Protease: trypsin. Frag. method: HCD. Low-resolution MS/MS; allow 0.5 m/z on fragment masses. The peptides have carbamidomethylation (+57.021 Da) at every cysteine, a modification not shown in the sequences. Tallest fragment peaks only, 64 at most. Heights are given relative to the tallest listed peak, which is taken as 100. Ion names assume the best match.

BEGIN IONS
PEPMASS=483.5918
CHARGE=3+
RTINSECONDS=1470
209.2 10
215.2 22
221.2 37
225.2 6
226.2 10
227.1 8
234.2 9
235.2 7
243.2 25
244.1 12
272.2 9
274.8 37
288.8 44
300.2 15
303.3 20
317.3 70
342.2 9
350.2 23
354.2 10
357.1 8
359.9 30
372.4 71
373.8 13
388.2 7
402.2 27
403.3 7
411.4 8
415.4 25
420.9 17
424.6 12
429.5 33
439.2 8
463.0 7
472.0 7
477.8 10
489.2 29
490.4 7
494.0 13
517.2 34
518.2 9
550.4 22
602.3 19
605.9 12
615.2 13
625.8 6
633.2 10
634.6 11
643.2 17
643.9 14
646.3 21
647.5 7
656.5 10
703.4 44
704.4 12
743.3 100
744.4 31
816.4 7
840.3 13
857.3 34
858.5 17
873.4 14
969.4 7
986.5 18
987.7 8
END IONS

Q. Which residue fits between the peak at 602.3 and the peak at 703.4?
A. Measured gap 101.1 versus residue mass 101.0: a match to threonine (T).

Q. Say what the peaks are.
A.
- 388.2: y3
- 489.2: y4
- 602.3: y5
- 703.4: y6
- 816.4: y7
- 873.4: y8
- 656.5: y12²⁺
- 209.2: b2
- 439.2: b4
- 288.8: b5²⁺
- 633.2: b6
- 317.3: b6²⁺
- 373.8: b7²⁺
- 424.6: b8²⁺
- 272.2: y2-NH3
- 415.4: b8-H2O²⁺
- 477.8: precursor-H2O³⁺
- 490.4: y4 M+1
- 704.4: y6 M+1

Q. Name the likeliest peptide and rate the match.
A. HAETHGITITVNR
Confidence: 99%
Next best: n/a

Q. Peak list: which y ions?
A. y3, y4, y5, y6, y7, y8 and y12.

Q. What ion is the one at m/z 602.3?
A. At m/z 602.3 the ion is y5, which denotes the last 5 residues (ITVNR), charge 1+.

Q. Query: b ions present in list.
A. b2, b4, b5, b6, b7 and b8.